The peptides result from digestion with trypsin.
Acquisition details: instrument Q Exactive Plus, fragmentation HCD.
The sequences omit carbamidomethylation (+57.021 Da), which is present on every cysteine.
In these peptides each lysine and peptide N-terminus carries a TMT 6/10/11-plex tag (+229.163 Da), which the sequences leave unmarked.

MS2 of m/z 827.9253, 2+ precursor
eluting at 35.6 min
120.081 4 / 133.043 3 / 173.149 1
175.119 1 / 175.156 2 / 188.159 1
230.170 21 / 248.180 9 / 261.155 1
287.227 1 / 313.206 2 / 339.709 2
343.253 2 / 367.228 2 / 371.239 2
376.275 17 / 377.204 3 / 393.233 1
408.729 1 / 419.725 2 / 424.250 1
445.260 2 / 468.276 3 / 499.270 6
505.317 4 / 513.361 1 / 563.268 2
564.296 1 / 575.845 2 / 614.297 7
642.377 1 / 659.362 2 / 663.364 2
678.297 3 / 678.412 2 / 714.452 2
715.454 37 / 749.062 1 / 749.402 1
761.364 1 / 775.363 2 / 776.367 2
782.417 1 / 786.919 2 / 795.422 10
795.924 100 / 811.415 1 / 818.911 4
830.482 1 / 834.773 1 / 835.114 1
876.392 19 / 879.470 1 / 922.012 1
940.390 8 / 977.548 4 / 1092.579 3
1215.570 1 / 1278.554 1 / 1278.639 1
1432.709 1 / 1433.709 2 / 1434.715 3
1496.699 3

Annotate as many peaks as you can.
| m/z | ion |
|---|---|
| 376.28 | y1 |
| 505.32 | y2 |
| 715.45 | y4 |
| 830.48 | y5 |
| 977.55 | y6 |
| 1092.58 | y7 |
| 1278.64 | y9 |
| 377.20 | b1 |
| 563.27 | b3 |
| 678.30 | b4 |
| 940.39 | b6 |
| 499.27 | b3-CH4SO |
| 614.30 | b4-CH4SO |
| 761.36 | b5-CH4SO |
| 876.39 | b6-CH4SO |
| 1215.57 | b9-CH4SO |
| 795.92 | prec-CH4SO^2+ |
| 818.91 | prec-H2O^2+ |
| 120.08 | imm F |
| 230.17 | tag ion |

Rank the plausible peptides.
M[+15.9949]ADDFDPIEK
Confidence: confident

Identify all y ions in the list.
y1, y2, y4, y5, y6, y7 and y9.

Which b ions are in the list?
b1, b3, b4 and b6.

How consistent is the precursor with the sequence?
Calculated m/z: 827.9236; error: +2.1 ppm.